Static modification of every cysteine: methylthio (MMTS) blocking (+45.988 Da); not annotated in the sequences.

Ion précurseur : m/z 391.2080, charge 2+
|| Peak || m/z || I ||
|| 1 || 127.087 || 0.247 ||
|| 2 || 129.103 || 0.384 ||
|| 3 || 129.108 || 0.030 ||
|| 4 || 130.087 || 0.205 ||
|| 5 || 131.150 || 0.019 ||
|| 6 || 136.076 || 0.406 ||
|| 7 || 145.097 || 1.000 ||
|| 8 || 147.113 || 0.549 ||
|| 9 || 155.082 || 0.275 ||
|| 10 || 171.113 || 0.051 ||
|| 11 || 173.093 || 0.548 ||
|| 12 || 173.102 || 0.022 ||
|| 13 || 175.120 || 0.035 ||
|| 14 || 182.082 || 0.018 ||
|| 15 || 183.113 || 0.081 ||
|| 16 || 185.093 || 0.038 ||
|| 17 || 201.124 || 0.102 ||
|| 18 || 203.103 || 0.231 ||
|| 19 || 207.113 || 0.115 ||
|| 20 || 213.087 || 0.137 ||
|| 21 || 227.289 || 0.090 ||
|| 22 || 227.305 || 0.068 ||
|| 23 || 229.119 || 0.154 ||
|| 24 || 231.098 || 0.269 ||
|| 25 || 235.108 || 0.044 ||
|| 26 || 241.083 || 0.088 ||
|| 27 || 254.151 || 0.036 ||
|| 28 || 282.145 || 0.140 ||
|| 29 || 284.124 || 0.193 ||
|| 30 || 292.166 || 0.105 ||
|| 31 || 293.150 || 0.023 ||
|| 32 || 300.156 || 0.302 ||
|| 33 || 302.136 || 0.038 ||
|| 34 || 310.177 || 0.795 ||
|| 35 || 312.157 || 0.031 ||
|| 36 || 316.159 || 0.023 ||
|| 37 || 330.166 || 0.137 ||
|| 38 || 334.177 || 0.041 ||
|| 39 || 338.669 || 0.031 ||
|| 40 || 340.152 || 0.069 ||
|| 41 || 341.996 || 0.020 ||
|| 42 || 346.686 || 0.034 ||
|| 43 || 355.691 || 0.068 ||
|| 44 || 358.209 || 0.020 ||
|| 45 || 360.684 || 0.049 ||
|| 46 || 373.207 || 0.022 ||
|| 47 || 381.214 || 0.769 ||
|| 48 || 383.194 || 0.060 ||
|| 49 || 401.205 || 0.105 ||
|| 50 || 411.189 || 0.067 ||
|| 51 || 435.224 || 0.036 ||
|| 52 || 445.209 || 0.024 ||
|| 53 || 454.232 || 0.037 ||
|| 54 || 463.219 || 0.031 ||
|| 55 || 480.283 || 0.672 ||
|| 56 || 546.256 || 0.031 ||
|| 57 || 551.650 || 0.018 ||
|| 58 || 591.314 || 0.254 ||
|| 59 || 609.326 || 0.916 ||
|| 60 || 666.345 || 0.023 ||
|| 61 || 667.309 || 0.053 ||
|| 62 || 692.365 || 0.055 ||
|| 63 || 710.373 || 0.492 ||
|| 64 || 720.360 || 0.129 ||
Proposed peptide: ATEVAYK
Certainty: almost certain, 99%
Modified residues: none | Molecular formula: C35H56N8O12 | Monoisotopic mass: 780.4018 Da | Error: -0.4 ppm | Share of listed intensity explained: 88% | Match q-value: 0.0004 | Residues whose order the peaks leave open: none
Interpreted peaks:
a2 145.097
y5 609.326
y2 310.177
y3 381.214
y4 480.283
y1 147.113
b2 173.093
y6 710.373
imm(Y) 136.076
y1-H2O 129.103
int EVA 300.156
b2-H2O 155.082
int TE 231.098
y5-H2O 591.314
int TE-CO 203.103
y1-NH3 130.087
b3-H2O 284.124
int EV 229.119
int EVA-H2O 282.145
int TEV 330.166
int TE-H2O 213.087
int AY-CO 207.113
y2-H2O 292.166
b4 401.205
int EV-CO 201.124
y6++ 355.691
b4-H2O 383.194
y6-H2O 692.365
int VA 171.113
int AY 235.108
int VAY 334.177
b3 302.136
b5-H2O 454.232
y6-H2O++ 346.686
int TEV-H2O 312.157
int EVAY 463.219
y2-NH3 293.150
a4 373.207

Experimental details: The origin of the sample is Arabidopsis thaliana. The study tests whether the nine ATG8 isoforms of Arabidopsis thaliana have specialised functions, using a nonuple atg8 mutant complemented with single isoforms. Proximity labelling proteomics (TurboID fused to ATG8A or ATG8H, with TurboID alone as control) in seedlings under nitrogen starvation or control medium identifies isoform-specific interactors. Experimental condition: strain: Col-0; material: seedlings, 7-day-old; extract: streptavidin pull-down of biotinylated proteins, on-bead trypsin digest. Protein cleavage by trypsin. These are HCD spectra acquired on Orbitrap Exploris 480.